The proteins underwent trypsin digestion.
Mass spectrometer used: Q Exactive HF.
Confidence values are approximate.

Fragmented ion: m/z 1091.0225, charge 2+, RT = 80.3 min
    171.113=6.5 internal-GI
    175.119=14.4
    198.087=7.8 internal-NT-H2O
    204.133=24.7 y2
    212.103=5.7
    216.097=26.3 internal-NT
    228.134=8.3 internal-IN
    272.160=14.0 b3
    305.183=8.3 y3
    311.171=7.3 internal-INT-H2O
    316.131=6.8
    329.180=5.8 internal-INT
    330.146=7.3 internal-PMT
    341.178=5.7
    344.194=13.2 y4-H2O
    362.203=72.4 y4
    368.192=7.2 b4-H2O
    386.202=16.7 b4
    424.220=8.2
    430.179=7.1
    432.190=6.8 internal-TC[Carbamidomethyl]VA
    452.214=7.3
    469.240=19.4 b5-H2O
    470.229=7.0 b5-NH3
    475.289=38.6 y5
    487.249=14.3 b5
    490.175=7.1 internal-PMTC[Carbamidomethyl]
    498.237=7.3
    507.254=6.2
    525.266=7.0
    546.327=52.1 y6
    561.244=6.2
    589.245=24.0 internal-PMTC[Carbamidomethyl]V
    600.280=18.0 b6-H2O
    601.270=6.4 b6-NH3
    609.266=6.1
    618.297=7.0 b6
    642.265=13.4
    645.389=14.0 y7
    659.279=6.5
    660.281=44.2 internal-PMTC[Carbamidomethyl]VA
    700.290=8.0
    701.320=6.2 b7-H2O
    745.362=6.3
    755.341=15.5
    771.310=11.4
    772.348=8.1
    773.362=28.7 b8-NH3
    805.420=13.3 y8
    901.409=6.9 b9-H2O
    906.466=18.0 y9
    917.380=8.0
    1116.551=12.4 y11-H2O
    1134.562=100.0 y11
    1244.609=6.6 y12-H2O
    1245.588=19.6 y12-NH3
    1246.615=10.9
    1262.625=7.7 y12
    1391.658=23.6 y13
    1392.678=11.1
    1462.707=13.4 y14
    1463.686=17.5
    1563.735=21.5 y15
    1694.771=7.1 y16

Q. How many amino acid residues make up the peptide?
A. A total of 21 residues.

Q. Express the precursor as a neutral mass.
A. Mass (neutral) 2180.030 Da, computed as (m/z − 1.00728) × 2.

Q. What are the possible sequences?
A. TGINTMTAEQPMTC[Carbamidomethyl]VAIGTGK (0.99)

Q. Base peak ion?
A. The ion y11 gives the peak at m/z 1134.562; it corresponds to the last 11 residues (PMTCVAIGTGK), charge 1+.

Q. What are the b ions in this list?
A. b3, b4, b5 and b6.

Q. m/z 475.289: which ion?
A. It is y5 at m/z 475.289: the last 5 residues (IGTGK), charge 1+.